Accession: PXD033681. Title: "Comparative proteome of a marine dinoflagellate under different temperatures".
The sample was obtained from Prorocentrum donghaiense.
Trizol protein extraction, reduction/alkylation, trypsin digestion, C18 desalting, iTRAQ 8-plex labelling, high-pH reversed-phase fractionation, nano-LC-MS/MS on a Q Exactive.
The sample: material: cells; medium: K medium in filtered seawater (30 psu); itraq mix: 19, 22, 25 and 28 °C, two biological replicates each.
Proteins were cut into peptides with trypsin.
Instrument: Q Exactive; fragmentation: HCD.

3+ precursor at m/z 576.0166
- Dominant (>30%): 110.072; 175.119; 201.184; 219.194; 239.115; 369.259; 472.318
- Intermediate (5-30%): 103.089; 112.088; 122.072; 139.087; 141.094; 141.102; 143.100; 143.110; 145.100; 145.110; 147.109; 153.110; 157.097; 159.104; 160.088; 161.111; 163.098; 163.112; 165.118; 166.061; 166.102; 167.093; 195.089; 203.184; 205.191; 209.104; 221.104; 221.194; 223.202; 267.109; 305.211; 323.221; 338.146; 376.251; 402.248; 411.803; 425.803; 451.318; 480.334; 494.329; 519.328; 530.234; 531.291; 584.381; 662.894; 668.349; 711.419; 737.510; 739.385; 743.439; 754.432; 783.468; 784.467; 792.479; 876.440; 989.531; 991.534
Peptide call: (itraq8)-K(itraq8)LHAAGFFAR
Assignment confidence: highly likely, 95%
Runners-up: none in contention
Chemical formula: C67[13C]14H128N22[15N]2O17; Monoisotopic mass: 1725.0300 Da; Precursor mass error: -1.2 ppm; Matched intensity: 26%; Bond coverage: 5 of 9; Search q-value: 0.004; Neutral mass: 1725.028 Da
Marked peaks:
m/z 175.12: y1
m/z 668.35: y6
m/z 739.39: y7
m/z 876.44: y8
m/z 989.53: y9
m/z 737.51: b1
m/z 369.26: b1++
m/z 425.80: b2++
m/z 494.33: b3++
m/z 110.07: imm. H
m/z 112.09: imm. R-NH3
m/z 305.21: tag ion